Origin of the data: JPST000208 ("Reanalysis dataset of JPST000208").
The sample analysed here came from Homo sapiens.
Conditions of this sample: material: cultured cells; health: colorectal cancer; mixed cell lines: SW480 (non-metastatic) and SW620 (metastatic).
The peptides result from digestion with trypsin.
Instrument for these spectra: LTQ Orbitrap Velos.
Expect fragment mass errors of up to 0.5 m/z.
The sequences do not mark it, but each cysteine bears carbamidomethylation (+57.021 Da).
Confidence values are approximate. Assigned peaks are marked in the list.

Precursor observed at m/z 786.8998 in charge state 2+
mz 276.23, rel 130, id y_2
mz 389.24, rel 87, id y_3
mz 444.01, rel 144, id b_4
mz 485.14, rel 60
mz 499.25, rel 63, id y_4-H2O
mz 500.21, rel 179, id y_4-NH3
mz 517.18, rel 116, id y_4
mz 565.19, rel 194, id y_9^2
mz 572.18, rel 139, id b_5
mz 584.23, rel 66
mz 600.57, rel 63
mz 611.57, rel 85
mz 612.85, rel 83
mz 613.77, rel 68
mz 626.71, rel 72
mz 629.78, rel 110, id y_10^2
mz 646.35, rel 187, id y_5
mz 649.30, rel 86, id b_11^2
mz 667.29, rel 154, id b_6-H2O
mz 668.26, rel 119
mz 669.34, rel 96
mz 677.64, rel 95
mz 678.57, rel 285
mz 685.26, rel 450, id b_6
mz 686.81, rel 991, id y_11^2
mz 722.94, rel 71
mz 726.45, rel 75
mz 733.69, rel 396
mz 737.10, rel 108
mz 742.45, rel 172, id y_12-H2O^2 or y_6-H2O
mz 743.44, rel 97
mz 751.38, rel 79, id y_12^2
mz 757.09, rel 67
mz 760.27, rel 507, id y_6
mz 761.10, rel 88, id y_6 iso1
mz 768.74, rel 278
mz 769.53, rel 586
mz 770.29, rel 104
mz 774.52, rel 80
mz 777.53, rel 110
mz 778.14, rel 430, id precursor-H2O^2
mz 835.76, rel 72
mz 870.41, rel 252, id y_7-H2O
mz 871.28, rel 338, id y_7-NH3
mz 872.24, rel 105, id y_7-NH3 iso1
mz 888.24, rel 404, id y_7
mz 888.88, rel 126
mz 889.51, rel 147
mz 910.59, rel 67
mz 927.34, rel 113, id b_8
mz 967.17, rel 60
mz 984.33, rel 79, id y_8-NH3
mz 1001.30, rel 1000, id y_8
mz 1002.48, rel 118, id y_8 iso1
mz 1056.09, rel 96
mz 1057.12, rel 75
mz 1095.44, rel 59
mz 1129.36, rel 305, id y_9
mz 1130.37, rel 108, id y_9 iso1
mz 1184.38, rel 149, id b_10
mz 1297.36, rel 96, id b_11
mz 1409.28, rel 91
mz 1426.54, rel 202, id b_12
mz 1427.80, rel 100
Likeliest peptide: AENEKIQNEQLEK
Estimated probability: 99%
Other possibilities: none found
Bond coverage: 12 of 12 | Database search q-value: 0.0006 | Neutral mass: 1571.785 Da